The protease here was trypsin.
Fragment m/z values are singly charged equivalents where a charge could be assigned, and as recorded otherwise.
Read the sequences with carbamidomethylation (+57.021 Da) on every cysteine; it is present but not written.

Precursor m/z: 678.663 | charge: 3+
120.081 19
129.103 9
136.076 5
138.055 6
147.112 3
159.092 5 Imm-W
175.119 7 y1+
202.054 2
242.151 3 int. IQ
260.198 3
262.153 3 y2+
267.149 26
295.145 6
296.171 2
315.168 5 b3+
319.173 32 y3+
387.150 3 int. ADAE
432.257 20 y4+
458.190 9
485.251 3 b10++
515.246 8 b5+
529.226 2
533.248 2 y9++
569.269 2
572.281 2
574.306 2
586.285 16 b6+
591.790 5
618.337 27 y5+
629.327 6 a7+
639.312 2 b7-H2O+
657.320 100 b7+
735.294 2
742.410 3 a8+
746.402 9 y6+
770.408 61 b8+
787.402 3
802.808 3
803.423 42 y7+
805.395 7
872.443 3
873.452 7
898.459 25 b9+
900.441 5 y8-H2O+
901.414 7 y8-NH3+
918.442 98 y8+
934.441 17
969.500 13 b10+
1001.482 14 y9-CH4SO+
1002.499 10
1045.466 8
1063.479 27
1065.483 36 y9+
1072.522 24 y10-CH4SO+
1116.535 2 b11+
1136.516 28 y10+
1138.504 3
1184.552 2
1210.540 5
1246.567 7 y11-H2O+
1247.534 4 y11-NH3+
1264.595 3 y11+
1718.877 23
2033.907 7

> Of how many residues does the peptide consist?
Residues: 19.

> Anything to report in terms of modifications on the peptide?
The answer is yes: oxidation on M11 and deamidation on N12.

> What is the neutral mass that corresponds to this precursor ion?
By the relation M = (m/z − 1.00728) × 3, M is 2032.967 Da.

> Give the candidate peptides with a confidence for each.
KADAEAAIQAM[+15.9949]N[+0.9840]GQWLGSR
Confidence: 99%
Next best: none

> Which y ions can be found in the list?
y1, y2, y3, y4, y5, y6, y7, y8, y9, y10 and y11.

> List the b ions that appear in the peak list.
b3, b5, b6, b7, b8, b9, b10 and b11.